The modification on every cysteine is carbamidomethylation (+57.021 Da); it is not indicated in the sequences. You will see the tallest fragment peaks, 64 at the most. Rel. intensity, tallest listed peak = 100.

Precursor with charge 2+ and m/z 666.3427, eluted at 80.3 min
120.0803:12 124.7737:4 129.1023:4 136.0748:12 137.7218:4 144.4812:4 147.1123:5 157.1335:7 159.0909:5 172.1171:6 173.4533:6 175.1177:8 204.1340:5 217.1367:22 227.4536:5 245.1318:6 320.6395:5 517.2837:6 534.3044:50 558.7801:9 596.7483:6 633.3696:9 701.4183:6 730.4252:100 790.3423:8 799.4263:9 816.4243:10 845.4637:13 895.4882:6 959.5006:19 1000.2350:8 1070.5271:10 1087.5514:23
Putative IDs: {"MIQNDPVPYVR": "near certain"}
Formula: C59H94N16O17S; Calculated monoisotopic mass: 1330.6704 Da; Matched intensity: 67%; Termini: one end was not made by the enzyme
Ions assigned:
120.0803 12 ?
124.7737 4 ?
129.1023 4 ?
136.0748 12 imm. Y
137.7218 4 ?
144.4812 4 ?
147.1123 5 ?
157.1335 7 ?
159.0909 5 ?
172.1171 6 ?
173.4533 6 ?
175.1177 8 y1
204.1340 5 ?
217.1367 22 a2
227.4536 5 ?
245.1318 6 b2
320.6395 5 ?
517.2837 6 y4-17
534.3044 50 y4
558.7801 9 ?
596.7483 6 ?
633.3696 9 y5
701.4183 6 ?
730.4252 100 y6
790.3423 8 ?
799.4263 9 ?
816.4243 10 ?
845.4637 13 y7
895.4882 6 ?
959.5006 19 y8
1000.2350 8 ?
1070.5271 10 y9-17
1087.5514 23 y9

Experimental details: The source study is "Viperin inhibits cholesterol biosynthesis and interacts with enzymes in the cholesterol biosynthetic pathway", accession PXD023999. Species of origin: Homo sapiens. The study asks how the antiviral protein viperin affects cholesterol biosynthesis and which proteins it binds. FLAG-tagged viperin or empty vector was expressed in HEK293T cells, and anti-FLAG immunoprecipitates were analysed by label-free proteomics in triplicate to define the viperin interactome. The sample: strain: HEK293T; material: cells; genotype: 3x-FLAG empty vector; treatment: anti-FLAG pull-down; extract: anti-FLAG immunoprecipitation. The protease here was trypsin. Measured on Orbitrap Fusion (HCD).